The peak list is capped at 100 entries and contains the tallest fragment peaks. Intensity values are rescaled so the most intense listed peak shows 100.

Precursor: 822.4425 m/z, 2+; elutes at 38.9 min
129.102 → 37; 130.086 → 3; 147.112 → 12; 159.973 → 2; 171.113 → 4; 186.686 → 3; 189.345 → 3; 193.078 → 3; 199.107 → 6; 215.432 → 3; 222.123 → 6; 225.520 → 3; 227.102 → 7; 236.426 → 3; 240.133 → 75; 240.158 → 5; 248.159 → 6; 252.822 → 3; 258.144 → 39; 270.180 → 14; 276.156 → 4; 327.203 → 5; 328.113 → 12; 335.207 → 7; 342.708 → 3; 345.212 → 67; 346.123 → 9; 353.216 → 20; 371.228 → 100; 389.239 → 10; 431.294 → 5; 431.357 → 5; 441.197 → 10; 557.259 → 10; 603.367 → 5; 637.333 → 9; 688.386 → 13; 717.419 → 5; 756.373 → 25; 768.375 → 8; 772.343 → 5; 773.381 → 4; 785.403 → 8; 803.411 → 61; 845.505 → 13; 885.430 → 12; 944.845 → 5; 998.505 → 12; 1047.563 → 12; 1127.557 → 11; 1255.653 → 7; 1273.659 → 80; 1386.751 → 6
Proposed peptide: EKIPESDKNTILEK (prob. 99%)
PTMs: none
Calculated mass: 1642.8778 Da
Intensity explained: 57%
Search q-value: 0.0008
Precursor neutral mass: 1642.870 Da
Order taken from the database: E1-K2, P4-E5, S6-D7, T10-I11
Marked peaks: 129.10 y(1)-H2O | 130.09 y(1)-NH3 | 147.11 y(1) | 199.11 internal PE-CO | 227.10 internal PE | 240.13 b(2)-H2O | 258.14 b(2) | 276.16 y(2) | 353.22 b(3)-H2O | 371.23 b(3) | 389.24 y(3) | 557.26 internal PESDK | 603.37 y(5) | 637.33 y(11)²⁺ | 717.42 y(6) | 845.51 y(7) | 1047.56 y(9) | 1255.65 b(11) | 1273.66 y(11) | 1386.75 y(12)

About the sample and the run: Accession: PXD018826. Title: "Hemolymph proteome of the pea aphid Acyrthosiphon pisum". The specimen is from Acyrthosiphon pisum. Conditions of this sample: strain: LL01; material: hemolymph; extract: hemolymph supernatant, 2D gel spot, trypsin digest; fraction: 2D gel spot 7. Proteins were subjected to digestion with trypsin. Instrument: Q Exactive.